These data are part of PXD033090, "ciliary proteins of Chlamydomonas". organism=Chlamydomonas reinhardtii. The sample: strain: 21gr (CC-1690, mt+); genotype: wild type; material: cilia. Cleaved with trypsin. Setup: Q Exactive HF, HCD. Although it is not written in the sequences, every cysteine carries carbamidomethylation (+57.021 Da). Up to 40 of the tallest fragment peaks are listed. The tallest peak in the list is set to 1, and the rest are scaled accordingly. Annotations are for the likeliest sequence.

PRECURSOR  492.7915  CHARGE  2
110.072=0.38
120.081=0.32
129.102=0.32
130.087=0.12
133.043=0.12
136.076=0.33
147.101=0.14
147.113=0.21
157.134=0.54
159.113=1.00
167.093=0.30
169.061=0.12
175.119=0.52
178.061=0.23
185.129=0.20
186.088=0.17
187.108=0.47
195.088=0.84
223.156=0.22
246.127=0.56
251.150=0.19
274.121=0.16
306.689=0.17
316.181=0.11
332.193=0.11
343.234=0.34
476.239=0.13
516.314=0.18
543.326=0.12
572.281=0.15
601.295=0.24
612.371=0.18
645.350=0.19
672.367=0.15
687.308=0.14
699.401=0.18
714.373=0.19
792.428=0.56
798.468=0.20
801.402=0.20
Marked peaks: [(147.113, "y1"), (343.234, "y3"), (612.371, "y6"), (306.689, "y6++"), (699.401, "y7"), (798.468, "y8"), (187.108, "b2"), (129.102, "y1-H2O"), (130.087, "y1-NH3"), (159.113, "a2")]
Proposed peptide: SVVSPATPVK
Confidence: confident, 99%
Modified residues: none; Molecular formula: C44H77N11O14; Calculated mass: 983.5651 Da; Bond coverage: 5 of 9; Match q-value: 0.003; Specificity: one end was not made by the enzyme; Stretches of unproven order: S1-V2, P5-T7, P8-V9